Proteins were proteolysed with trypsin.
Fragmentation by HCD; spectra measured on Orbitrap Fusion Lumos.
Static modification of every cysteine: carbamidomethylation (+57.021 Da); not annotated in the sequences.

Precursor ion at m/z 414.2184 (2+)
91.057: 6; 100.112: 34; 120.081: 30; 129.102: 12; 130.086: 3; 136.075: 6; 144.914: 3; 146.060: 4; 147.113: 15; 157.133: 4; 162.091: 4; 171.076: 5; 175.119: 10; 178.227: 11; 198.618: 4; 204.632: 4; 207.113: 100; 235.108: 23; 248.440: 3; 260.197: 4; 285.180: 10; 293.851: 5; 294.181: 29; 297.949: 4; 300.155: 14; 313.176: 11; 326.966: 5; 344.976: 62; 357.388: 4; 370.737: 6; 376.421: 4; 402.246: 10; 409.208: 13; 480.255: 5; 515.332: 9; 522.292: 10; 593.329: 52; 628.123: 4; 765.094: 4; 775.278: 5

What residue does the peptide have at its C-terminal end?
Lysine, symbol K.

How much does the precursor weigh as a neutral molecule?
826.422 Da, from (m/z − 1.00728) × 2.

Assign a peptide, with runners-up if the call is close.
#1 SFAIN[+0.9840]FK | very high

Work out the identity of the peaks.
120.081: imm. F | 129.102: y1-18 | 130.086: y1-17 | 147.113: y1 | 207.113: a2 | 235.108: b2 | 294.181: y2 | 300.155: int AIN[+0.9840] | 409.208: y3 | 522.292: y4 | 593.329: y5